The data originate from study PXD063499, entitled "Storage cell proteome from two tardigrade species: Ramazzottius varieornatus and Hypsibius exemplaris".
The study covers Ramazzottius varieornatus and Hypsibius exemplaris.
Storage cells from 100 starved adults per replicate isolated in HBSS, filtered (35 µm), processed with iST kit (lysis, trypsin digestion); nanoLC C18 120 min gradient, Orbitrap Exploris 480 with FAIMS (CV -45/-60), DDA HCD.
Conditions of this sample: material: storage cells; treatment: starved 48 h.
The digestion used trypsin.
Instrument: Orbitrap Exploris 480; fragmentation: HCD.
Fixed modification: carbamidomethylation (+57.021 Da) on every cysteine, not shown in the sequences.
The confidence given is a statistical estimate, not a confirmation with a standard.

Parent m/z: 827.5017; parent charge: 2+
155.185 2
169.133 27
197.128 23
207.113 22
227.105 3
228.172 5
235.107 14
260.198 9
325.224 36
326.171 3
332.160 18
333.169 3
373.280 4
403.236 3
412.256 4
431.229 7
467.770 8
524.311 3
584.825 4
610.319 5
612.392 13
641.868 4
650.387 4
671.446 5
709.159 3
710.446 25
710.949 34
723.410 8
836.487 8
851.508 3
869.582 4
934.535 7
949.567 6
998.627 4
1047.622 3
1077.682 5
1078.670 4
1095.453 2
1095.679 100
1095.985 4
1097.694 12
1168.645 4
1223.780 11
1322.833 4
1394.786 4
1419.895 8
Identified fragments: y2 +IK (260.198), y3 +L (373.280), y6 +GQL (671.446), y8 +VV (869.582), y9 +E (998.627), y10 +P (1095.679), y11 +K (1223.780), y11 2+ (612.392), y12 +V (1322.833), y13 +P (1419.895), y13 2+ (710.446), b2 +SF (235.107), b3 +P (332.160), b4 +V (431.229), b11 (1168.645), b11 2+ (584.825), b13 +LL (1394.786), y10-H2O (1077.682), y10-NH3 (1078.670), a2 (207.113), a4 (403.236), int(PV-CO) (169.133), int(PV) (197.128), int(PE) (227.105), int(VK) (228.172), int(PVK) (325.224), int(PEV) (326.171), int(GQLL) (412.256), int(PEVVGQ) (610.319), int(PVKPEV) (650.387), y13 2+ M+1 (710.949)
Best match: SFPVKPEVVGQLLIK 0.99
Chemical formula: C79H132N18O20
Calculated monoisotopic mass: 1652.9865 Da
Matched intensity: 85%
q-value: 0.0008
Source protein: TEP1-F (RvY_13322, A0A1D1VMF5)
Residues: 909-923
Taxon: Ramazzottius varieornatus
Termini: one end was not made by the enzyme
Residues whose order the peaks leave open: S1-F2, G10-Q11, I14-K15